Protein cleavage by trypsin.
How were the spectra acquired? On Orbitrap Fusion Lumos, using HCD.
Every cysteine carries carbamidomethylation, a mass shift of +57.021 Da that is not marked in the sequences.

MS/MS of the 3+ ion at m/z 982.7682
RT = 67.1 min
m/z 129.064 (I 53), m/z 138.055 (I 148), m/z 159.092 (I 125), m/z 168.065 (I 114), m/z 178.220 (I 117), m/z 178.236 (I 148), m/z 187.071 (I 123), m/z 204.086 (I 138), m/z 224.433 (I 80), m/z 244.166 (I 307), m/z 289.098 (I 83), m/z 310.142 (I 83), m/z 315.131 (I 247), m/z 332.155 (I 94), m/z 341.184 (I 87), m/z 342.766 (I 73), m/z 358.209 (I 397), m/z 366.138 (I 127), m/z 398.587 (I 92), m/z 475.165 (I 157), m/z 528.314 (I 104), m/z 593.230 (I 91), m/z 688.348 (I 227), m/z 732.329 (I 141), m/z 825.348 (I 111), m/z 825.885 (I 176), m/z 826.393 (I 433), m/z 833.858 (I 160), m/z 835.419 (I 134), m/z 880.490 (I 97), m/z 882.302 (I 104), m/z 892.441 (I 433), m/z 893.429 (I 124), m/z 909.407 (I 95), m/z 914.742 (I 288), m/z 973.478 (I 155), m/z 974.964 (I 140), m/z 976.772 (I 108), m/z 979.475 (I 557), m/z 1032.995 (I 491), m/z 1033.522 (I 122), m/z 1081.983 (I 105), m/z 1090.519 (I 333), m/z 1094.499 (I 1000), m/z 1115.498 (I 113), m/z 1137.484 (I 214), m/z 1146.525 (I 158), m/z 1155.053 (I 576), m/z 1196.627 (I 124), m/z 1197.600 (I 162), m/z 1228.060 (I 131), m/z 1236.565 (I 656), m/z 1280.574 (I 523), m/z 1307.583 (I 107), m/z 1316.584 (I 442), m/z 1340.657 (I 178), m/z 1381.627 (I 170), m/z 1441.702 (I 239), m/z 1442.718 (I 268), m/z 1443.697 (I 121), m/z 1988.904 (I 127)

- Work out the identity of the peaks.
    1094.499 y10
  1236.565 y21^2
  1155.053 y20^2
  979.475 y9
  1280.574 y11
  1032.995 y18^2
  1316.584 y22^2
  892.441 y8
  358.209 y3
  1090.519 y19^2
  244.166 y2
  315.131 b3
  688.348 y6
  1137.484 b9
  1381.627 y12
  833.858 b14^2
  1146.525 y20-NH3^2
  475.165 b4
  974.964 y17-NH3^2
  835.419 y7
  1228.060 y21-NH3^2
  159.092 imm. W
  187.071 b2
  825.348 b14-NH3^2
  976.772 prec-H2O^3
  1307.583 y22-H2O^2
  1081.983 y19-NH3^2
  528.314 y5
  882.302 b7
  341.184 y3-NH3
  289.098 internal QC

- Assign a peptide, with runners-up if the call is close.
  ADQCYEDVRVSQNTWDSGFCAVNPK (prob. 99%)